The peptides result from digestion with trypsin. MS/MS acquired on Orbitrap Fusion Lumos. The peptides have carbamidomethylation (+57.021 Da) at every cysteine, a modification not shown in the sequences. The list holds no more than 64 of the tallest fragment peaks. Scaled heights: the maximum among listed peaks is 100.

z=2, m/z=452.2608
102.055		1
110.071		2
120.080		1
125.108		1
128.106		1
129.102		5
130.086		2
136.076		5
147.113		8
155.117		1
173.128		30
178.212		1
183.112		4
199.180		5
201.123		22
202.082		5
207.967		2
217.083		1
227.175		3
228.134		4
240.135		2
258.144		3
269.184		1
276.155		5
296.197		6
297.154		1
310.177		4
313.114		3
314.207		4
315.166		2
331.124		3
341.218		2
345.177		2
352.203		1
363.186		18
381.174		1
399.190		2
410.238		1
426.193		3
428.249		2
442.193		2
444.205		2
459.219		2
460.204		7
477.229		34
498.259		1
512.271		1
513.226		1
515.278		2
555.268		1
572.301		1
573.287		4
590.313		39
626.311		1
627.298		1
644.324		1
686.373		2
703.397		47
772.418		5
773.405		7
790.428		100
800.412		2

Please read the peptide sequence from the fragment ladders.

Converting the precursor at m/z 452.2608 (2+) to neutral mass gives 902.507 Da.

y ladder as read from the C-terminus, with water plus a proton (19.018) as the base:
y1 147.113: +128.095 = K
y2 276.155: +129.042 = E
y3 363.186: +87.031 = S
y4 477.229: +114.043 = N
y5 590.313: +113.084 = L/I
y6 703.397: +113.084 = L/I
y7 790.428: +87.031 = S
End of the y ladder to MH+: 113.09 = L/I

b series, N-terminal residue first, counted from a proton (1.007):
b2 201.123: +200.116 = a gap (could be L/I + S, or T + V, in either order)
b3 314.207: +113.084 = L/I

Peptide: ISLLNSEK | calculated mass: 902.507 Da. Caveat: nothing in these steps tells L from I.

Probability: 99%
Labelled peaks:
* 102.055 = imm. E
* 129.102 = y1-H2O+
* 130.086 = y1-NH3+
* 147.113 = y1+
* 173.128 = a2+
* 183.112 = b2-H2O+
* 199.180 = int. LL-CO
* 201.123 = b2+
* 202.082 = int. NS
* 217.083 = int. SE
* 227.175 = int. LL
* 228.134 = int. LN
* 258.144 = y2-H2O+
* 276.155 = y2+
* 296.197 = b3-H2O+
* 297.154 = int. LNS-H2O
* 313.114 = int. NSE-H2O
* 314.207 = b3+
* 315.166 = int. LNS
* 331.124 = int. NSE
* 341.218 = int. LLN
* 345.177 = y3-H2O+
* 352.203 = y6++
* 363.186 = y3+
* 428.249 = int. SLLN
* 444.205 = int. LNSE
* 459.219 = y4-H2O+
* 460.204 = y4-NH3+
* 477.229 = y4+
* 572.301 = y5-H2O+
* 573.287 = y5-NH3+
* 590.313 = y5+
* 686.373 = y6-NH3+
* 703.397 = y6+
* 772.418 = y7-H2O+
* 773.405 = y7-NH3+
* 790.428 = y7+